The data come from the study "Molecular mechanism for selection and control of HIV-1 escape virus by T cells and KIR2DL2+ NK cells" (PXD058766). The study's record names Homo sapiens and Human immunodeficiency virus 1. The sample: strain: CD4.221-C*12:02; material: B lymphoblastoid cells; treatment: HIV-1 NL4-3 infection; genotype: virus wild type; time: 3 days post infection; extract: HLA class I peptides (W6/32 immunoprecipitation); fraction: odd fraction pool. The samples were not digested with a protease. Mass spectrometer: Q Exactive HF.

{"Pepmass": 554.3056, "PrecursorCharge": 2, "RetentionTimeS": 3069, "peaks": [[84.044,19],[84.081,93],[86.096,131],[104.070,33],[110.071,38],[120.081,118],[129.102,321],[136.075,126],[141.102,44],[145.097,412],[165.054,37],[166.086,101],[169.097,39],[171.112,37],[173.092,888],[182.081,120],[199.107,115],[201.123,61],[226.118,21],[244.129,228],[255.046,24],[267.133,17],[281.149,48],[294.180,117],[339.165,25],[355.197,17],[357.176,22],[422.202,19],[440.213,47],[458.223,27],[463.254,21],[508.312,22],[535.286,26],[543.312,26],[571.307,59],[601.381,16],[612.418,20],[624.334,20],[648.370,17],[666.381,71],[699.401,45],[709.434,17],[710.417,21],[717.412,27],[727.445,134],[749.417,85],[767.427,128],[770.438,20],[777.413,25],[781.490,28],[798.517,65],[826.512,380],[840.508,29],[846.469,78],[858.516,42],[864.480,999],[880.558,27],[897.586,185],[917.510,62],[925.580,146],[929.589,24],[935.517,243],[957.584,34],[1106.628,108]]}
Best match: TAAPTGTTIKF
Certainty: 99%
Mods: none | Chemical formula: C50H82N12O16 | Calculated monoisotopic mass: 1106.5972 Da | Backbone bonds with an ion: 7 of 10 | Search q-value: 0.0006 | Protein match: Nuclear pore complex protein Nup98-Nup96 (NUP98, P52948) | Location: 154-164 | Protein's organism: Homo sapiens | Measured neutral mass: 1106.597 Da
What each peak is: 84.081 Imm-K-NH3 | 86.096 Imm-L/I | 120.081 Imm-F | 141.102 int. AP-CO | 145.097 a2 | 166.086 y1 | 169.097 int. AP | 171.112 int. PT-CO | 173.092 b2 | 199.107 int. PT | 226.118 b3-H2O | 244.129 b3 | 294.180 y2 | 357.176 int. PTGT | 458.223 int. PTGTT | 463.254 b10-NH3 2+ | 508.312 y4 | 571.307 int. PTGTTI | 648.370 y6-H2O | 666.381 y6 | 749.417 y7-H2O | 767.427 y7 | 846.469 y8-H2O | 864.480 y8 | 917.510 y9-H2O | 935.517 y9
Apparently also in the isolation window: KTRIIDVVY/2 at m/z 553.83, with 182.081 y1 | 281.149 y2 | 612.418 b5 | 727.445 b6 | 826.512 b7 | 925.580 b8